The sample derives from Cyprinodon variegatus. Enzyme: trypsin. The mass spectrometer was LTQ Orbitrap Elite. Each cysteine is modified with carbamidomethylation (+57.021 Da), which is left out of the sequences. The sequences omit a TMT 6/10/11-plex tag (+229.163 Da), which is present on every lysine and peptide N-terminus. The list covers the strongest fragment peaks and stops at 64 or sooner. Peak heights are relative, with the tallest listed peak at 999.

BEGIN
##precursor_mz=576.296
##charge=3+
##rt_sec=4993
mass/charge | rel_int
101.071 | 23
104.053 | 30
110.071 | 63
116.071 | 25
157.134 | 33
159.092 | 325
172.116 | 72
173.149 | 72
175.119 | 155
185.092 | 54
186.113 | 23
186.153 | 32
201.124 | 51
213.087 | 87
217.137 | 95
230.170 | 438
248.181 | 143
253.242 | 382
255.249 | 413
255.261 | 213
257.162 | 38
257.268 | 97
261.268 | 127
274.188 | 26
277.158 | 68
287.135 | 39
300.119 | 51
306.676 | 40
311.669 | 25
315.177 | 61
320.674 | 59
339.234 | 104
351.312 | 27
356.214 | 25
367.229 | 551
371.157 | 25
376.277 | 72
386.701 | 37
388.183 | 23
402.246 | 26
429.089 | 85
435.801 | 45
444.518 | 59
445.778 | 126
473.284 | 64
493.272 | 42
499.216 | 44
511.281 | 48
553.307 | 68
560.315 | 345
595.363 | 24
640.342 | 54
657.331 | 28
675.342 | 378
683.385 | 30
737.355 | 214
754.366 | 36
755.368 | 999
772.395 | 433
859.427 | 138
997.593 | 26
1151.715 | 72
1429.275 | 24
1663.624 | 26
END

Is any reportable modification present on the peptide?
Modifications to report: none.

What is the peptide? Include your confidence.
{"HWSDLSPDSAQVR": "very high, 99%"}

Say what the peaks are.
755.368 b4 | 367.229 b1 | 230.170 whole tag | 772.395 y7 | 675.342 y6 | 560.315 y5 | 159.092 imm(W) | 737.355 b4-H2O | 175.119 y1 | 859.427 y8 | 339.234 a1 | 213.087 int PD | 277.158 b2²⁺ | 553.307 b2 | 473.284 y4 | 110.071 imm(H) | 320.674 b3²⁺ | 185.092 int SP | 640.342 b3 | 201.124 int LS | 300.119 int SPD | 499.216 int PDSAQ | 287.135 int SAQ | 257.162 y2-NH3 | 386.701 y7²⁺ | 657.331 y6-H2O | 402.246 y3 | 274.188 y2 | 311.669 b3-H2O²⁺ | 371.157 int PDSA | 101.071 imm(Q)

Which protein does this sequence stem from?
Hemoglobin subunit alpha-A (A0A3Q2D3G2), residues 46 to 58.

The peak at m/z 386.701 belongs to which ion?
The peak at m/z 386.701 is assigned to y7²⁺, which represents the last 7 residues (PDSAQVR), charge 2+.